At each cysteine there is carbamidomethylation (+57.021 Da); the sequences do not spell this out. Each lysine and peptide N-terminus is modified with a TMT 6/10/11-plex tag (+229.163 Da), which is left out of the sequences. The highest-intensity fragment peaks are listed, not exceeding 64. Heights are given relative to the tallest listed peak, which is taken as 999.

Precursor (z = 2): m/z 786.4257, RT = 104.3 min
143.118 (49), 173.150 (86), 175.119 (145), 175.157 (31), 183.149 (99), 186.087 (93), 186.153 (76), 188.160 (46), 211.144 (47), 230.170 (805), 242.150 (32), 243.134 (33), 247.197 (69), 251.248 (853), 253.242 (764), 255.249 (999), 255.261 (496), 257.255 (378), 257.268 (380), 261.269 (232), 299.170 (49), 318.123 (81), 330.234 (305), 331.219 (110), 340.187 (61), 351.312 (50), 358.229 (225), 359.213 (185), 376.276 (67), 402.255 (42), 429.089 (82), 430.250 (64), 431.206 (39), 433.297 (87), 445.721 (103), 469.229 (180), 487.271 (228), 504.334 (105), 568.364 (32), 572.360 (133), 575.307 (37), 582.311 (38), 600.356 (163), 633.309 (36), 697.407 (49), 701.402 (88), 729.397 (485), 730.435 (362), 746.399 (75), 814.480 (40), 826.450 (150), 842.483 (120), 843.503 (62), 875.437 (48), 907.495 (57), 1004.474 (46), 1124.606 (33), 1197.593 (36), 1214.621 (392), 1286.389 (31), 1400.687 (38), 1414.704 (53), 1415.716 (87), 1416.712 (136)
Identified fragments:
mz,ion
175.119,y(1) +R
633.309,y(5)
746.399,y(6) +I
875.437,y(7) +E
1004.474,y(8) +E
1214.621,y(10) +PI
358.229,b(1) +Q
568.364,b(3) +PI
697.407,b(4) +E
826.450,b(5) +E
1124.606,b(8) +IGQ
318.123,y(2)-NH3
431.206,y(3)-NH3
1197.593,y(10)-NH3
330.234,a(1)
230.170,whole tag
Best match: QPIEEIGQICR
Match probability: 0.99
Calculated mass: 1570.8340 Da
Precursor mass error: +1.8 ppm
Matched intensity: 24%
Species: Cyprinodon variegatus
Residues the ladder does not order: P2-I3, G7-Q8, I9-C10

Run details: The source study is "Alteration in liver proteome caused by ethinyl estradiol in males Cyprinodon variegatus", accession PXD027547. Sample origin: Cyprinodon variegatus. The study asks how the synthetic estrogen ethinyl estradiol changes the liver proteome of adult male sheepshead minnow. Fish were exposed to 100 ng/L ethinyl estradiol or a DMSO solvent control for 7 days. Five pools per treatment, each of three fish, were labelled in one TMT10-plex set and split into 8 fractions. The sample: run type: fraction series; material: liver; sex: male; TMT mix: 5 ethinyl estradiol 100 ng/L pools and 5 solvent control (DMSO) pools; time: 7 days exposure. Protein digestion was performed with trypsin. Instrument for these spectra: LTQ Orbitrap Elite.